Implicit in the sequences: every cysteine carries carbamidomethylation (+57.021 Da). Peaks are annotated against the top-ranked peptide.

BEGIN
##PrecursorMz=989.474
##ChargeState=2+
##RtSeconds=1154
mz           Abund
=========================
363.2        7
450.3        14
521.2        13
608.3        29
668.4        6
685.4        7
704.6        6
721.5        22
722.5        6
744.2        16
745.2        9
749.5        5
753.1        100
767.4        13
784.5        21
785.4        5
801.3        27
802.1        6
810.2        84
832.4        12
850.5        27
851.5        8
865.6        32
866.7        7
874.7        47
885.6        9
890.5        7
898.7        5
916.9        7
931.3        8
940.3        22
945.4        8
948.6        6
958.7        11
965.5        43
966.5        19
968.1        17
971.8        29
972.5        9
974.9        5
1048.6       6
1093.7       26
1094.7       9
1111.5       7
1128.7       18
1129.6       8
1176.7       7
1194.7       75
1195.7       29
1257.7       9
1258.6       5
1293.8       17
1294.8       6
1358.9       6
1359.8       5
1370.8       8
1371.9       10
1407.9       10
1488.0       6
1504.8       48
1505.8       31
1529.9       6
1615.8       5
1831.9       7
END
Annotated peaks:
- y3, 363.2
- y4, 450.3
- y5, 521.2
- y6, 608.3
- y7, 721.5
- y8, 850.5
- y9, 965.5
- y10, 1093.7
- y11, 1194.7
- y12, 1293.8
- y13, 1407.9
- y14, 1504.8
- y14^2, 753.1
- y15^2, 810.2
- y16^2, 874.7
- y17^2, 940.3
- b6, 685.4
- b7, 784.5
- b8, 885.6
- b10, 1128.7
- b11, 1257.7
- b12, 1370.8
- b15, 1615.8
- b17, 1831.9
- y9-NH3, 948.6
- y11-H2O, 1176.7
- y14-H2O^2, 744.2
- y16-H2O^2, 865.6
- b6-NH3, 668.4
- b7-NH3, 767.4
- b10-NH3, 1111.5
- y7 M+1, 722.5
- b7 M+1, 785.4
- y8 M+1, 851.5
- y9 M+1, 966.5
- y10 M+1, 1094.7
- b10 M+1, 1129.6
- y11 M+1, 1195.7
- b11 M+1, 1258.6
- y12 M+1, 1294.8
- y14 M+1, 1505.8
Candidate: VMENPNVTKDELSASTDK (confidence 0.99)
Chemical formula: C81H136N22O33S
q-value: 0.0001
Source protein: Heat shock 70 kDa protein, mitochondrial, putative (Tb06.4F7.750, Q585X3)
Location: 594-611
Precursor neutral mass: 1976.933 Da

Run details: The origin of the sample is Trypanosoma brucei brucei TREU927. Conditions of this sample: strain: TREU927; material: affinity-purified mitoribosomal small subunit assembly intermediate. The peptides result from digestion with trypsin. Instrument used: LTQ Orbitrap Elite. Fragment masses are of low resolution, good to about 0.5 m/z.